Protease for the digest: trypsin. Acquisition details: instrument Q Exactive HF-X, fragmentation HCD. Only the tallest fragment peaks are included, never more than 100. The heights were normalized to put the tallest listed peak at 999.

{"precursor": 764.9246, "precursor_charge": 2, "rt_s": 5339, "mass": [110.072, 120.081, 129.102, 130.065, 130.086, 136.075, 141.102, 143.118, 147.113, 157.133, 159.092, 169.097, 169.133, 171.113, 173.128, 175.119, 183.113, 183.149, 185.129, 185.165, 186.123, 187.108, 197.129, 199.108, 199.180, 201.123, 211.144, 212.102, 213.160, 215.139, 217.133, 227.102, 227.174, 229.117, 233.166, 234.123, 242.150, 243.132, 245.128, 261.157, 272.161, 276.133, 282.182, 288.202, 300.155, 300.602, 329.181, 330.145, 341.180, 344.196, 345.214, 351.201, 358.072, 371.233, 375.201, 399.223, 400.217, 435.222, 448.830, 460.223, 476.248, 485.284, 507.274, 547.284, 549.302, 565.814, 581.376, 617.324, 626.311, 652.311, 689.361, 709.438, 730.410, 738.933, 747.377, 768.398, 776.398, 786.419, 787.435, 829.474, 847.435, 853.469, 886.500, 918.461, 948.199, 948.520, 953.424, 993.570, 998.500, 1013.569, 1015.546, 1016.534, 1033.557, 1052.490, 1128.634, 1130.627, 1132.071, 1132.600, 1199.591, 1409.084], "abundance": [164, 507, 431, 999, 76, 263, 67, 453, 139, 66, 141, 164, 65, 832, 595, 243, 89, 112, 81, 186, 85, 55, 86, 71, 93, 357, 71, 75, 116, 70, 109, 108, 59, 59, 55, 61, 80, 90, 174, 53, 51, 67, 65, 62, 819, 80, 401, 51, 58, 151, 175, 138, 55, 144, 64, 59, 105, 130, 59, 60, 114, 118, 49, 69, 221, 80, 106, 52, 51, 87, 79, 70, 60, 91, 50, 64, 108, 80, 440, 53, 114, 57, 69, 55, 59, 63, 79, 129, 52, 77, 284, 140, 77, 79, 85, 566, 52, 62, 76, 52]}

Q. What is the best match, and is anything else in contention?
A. GLEVPFVPMTLPTK [secure]

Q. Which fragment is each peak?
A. 120.081 (imm. F); 129.102 (y1-H2O); 130.086 (y1-NH3); 143.118 (a2); 147.113 (y1); 171.113 (b2); 272.161 (a3); 300.155 (b3); 330.145 (int PMT); 344.196 (int VPF); 345.214 (y3); 399.223 (b4); 565.814 (y10^2+); 787.435 (y7); 886.500 (y8); 1016.534 (y9-NH3); 1130.627 (y10)

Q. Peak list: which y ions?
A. y1, y3, y7, y8 and y10.

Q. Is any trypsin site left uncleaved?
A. It has none.

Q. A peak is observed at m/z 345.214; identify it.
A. The peak at m/z 345.214 comes from y3, that is, the last 3 residues (PTK), charge 1+.

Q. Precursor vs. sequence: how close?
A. Against the calculated m/z of 764.9258, the error is -1.6 ppm.